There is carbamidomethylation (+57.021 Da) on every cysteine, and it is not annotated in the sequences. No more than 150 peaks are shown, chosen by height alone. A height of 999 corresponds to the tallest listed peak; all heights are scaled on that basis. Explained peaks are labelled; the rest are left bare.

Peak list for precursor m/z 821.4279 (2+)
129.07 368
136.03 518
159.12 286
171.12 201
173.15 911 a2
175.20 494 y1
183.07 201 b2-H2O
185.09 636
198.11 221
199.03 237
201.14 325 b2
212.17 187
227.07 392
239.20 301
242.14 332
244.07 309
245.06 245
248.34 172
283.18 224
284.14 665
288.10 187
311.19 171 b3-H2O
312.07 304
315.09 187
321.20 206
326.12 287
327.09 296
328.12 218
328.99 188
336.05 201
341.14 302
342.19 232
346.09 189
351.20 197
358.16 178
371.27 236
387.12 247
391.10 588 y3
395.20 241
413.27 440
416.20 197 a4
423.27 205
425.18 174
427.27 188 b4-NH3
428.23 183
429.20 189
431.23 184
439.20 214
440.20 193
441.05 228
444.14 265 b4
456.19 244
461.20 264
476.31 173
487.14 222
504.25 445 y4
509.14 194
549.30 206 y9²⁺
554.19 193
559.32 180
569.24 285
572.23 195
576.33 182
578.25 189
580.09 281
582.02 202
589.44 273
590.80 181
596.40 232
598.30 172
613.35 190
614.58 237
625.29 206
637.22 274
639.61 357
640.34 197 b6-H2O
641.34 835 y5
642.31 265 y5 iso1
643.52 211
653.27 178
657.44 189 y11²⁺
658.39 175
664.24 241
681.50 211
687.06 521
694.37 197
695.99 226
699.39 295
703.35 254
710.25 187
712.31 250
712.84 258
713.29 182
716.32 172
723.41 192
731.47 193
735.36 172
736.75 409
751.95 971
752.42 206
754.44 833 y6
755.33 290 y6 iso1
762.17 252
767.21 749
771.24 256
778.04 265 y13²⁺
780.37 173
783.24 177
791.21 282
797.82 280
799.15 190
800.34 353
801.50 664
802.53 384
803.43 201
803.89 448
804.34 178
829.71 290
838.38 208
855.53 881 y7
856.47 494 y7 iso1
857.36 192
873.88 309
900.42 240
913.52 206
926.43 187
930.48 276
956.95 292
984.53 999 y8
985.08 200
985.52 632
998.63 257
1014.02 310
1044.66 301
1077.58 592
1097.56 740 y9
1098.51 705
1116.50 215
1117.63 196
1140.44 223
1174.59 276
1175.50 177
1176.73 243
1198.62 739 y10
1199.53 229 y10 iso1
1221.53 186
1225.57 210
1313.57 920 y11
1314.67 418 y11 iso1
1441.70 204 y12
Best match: SIQDTLETLHLSER (99%)
Mods: none | Molecular formula: C69H116N20O26 | Calculated monoisotopic mass: 1640.8370 Da | Precursor mass error: +2.6 ppm | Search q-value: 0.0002 | Species: Trichodesmium erythraeum | Neutral mass: 1640.841 Da

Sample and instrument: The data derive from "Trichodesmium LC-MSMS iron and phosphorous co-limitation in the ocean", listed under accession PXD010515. The biological source of the sample is Trichodesmium erythraeum IMS101. Conditions of this sample: strain: IMS101. Cleavage enzyme: trypsin. The instrument in this experiment was Orbitrap Fusion. Low-resolution MS/MS; allow 0.5 m/z on fragment masses.